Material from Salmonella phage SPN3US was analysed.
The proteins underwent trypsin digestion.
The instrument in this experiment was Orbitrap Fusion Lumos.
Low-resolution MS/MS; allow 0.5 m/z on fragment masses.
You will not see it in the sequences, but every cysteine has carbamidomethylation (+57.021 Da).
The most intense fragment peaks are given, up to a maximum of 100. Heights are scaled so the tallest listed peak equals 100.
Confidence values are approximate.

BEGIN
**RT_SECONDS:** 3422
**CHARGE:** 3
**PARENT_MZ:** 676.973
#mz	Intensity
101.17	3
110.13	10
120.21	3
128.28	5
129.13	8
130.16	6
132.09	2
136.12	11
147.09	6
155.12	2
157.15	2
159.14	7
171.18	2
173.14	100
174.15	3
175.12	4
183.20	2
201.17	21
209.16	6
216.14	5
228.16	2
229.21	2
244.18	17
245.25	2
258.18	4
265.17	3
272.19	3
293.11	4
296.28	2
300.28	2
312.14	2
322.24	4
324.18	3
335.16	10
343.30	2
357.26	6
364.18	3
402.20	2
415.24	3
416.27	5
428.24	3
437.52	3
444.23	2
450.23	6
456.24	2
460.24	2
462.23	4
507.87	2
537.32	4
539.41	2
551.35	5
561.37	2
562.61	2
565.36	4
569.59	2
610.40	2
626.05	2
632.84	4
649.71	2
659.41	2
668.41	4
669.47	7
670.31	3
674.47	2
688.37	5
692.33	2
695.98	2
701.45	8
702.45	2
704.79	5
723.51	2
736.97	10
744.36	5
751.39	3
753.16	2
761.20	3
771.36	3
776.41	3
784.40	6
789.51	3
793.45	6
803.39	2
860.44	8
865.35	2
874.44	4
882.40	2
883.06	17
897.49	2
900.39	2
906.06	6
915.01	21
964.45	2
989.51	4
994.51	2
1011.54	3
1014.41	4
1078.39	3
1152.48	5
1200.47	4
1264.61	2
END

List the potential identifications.
TVGWIAHWNEM[Oxidation]HTDGMK
Est. probability: 0.85
Not ruled out: TVGWIAHWNEM[Oxidation]HSEGMK - 0.10

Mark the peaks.
110.13 (imm. H) | 129.13 (y1-H2O) | 147.09 (y1) | 159.14 (imm. W) | 173.14 (a2) | 201.17 (b2) | 258.18 (b3) | 335.16 (y3) | 444.23 (b4) | 450.23 (y4) | 551.35 (y5) | 632.84 (y10++) | 688.37 (y6) | 701.45 (y11++) | 736.97 (y12++) | 793.45 (y13++) | 915.01 (y15++) | 1078.39 (y9) | 1264.61 (y10)

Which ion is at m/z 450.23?
Identity of m/z 450.23: y4 - the last 4 residues (DGMK), charge 1+.

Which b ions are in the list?
b2, b3 and b4.

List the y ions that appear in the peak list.
y1, y3, y4, y5, y6, y9, y10, y11, y12, y13 and y15.

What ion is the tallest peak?
m/z 173.14 corresponds to a2, i.e. the first 2 residues (TV), charge 1+, minus CO.